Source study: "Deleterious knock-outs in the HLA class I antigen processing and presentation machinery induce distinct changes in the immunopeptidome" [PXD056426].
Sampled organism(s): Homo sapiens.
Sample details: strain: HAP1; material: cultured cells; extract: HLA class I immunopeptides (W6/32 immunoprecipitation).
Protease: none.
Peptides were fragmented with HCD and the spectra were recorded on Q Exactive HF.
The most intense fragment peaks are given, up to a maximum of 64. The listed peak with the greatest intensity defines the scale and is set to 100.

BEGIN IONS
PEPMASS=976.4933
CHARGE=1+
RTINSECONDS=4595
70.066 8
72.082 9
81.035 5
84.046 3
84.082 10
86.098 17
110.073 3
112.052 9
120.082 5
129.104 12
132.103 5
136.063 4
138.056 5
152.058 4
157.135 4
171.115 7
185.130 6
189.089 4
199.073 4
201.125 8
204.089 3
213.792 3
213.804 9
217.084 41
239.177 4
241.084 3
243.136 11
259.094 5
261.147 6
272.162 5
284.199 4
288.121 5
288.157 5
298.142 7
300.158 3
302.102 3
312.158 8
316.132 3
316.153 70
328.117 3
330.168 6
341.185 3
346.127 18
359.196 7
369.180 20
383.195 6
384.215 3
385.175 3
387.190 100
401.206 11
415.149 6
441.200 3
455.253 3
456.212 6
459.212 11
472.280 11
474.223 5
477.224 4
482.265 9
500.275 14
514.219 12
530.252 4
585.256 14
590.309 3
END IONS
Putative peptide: SEVAISEEL (confident, 99%)
Modified residues: none
Calculated mass: 975.4761 Da
Explained intensity: 72%
Source protein: Reticulon-4 (RTN4, Q9NQC3)
Taxon: Homo sapiens
Precursor neutral mass: 975.486 Da
Residues whose order the peaks leave open: S1-E2, S6-E7
Assignments: 132.10 [y1], 261.15 [y2], 477.22 [y4], 590.31 [y5], 217.08 [b2], 316.15 [b3], 387.19 [b4], 500.28 [b5], 243.14 [y2-H2O], 459.21 [y4-H2O], 369.18 [b4-H2O], 482.27 [b5-H2O], 189.09 [a2], 288.16 [a3], 359.20 [a4], 472.28 [a5], 157.14 [int. AI-CO], 171.12 [int. VA], 185.13 [int. AI], 201.13 [int. IS], 241.08 [int. EE-H2O], 259.09 [int. EE], 272.16 [int. AIS], 284.20 [int. VAI], 300.16 [int. EVA], 312.16 [int. ISE-H2O], 328.12 [int. SEE-H2O], 330.17 [int. ISE], 346.13 [int. SEE], 401.21 [int. AISE], 72.08 [immonium V], 84.05 [immonium E-H2O], 86.10 [immonium L/I]